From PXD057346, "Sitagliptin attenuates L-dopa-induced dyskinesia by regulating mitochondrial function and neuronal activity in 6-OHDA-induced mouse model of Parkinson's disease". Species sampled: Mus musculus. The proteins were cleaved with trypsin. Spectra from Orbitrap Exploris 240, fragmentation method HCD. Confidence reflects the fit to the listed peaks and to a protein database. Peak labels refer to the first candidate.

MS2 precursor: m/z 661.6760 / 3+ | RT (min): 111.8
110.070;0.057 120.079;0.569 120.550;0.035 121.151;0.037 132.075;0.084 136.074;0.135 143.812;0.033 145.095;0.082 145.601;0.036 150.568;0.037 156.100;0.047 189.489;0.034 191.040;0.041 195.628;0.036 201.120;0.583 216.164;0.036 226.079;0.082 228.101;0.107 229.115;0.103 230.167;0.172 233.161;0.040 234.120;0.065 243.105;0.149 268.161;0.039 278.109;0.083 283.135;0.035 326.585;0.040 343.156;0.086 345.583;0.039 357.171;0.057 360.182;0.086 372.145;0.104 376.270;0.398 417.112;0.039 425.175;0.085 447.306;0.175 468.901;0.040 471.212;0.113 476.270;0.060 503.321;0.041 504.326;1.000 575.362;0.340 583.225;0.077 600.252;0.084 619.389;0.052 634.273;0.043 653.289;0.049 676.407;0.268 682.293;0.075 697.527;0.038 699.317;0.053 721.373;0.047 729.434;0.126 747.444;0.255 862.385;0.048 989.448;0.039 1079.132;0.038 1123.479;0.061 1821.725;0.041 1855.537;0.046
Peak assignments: 376.270 [y1], 447.306 [y2], 504.326 [y3], 575.362 [y4], 676.407 [y5], 747.444 [y6], 229.115 [b2], 343.156 [b3], 471.212 [b4], 600.252 [b5], 699.317 [b6], 862.385 [b7], 1123.479 [b9], 729.434 [y6-18], 583.225 [b5-17], 682.293 [b6-17], 201.120 [a2], 243.105 [int. NQ], 278.109 [int. YN], 357.171 [int. QEV], 372.145 [int. NQE], 425.175 [int. YNF], 120.079 [imm(F)], 136.074 [imm(Y)], 230.167 [intact tag]
Possible peptides: {"DINQEVYNFLATAGAK(+229.16)": "confident, 99%"}
Molecular formula: C86[13C]4H140N21[15N]O28
Error: -12.6 ppm
Matched intensity: 75%
Backbone bonds with an ion: 13 of 15
Protein's organism: Mus musculus